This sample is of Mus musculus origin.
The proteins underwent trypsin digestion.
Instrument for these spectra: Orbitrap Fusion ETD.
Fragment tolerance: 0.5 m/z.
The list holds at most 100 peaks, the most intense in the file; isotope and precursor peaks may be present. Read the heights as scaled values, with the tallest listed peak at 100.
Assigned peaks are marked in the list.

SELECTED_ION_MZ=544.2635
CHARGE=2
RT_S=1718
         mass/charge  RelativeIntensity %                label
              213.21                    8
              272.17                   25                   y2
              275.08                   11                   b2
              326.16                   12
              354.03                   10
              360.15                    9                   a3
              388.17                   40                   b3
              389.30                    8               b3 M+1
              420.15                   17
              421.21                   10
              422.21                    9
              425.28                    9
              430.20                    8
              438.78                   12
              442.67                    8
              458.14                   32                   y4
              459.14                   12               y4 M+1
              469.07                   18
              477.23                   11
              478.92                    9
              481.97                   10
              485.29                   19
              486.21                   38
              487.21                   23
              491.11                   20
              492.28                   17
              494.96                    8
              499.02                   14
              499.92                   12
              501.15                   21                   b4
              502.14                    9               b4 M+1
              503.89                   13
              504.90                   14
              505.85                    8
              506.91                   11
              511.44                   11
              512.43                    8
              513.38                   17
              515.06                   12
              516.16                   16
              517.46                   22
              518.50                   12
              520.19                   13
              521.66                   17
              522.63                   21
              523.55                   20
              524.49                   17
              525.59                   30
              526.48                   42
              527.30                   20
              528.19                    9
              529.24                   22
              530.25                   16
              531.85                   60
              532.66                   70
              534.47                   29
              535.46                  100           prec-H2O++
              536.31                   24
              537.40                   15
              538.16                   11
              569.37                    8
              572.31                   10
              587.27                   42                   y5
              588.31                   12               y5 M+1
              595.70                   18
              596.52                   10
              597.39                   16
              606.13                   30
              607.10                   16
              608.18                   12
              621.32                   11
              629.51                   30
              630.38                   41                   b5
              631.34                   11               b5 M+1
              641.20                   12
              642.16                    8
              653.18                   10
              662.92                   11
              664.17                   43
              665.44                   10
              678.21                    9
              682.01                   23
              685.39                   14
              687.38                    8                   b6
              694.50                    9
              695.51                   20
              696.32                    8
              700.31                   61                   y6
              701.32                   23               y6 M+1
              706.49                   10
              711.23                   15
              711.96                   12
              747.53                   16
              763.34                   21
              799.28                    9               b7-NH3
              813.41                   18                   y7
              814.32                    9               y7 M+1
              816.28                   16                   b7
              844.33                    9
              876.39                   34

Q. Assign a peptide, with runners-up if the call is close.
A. C(cam)NILEGEPR
P(correct): 99%

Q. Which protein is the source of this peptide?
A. Epidermal growth factor receptor (Egfr, Q01279), residues 539 to 547.

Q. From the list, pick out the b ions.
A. b2, b3, b4, b5, b6 and b7.

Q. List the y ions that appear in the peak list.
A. y2, y4, y5, y6 and y7.

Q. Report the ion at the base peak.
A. m/z 535.46 is due to prec-H2O++, that is, the whole peptide after loss of water.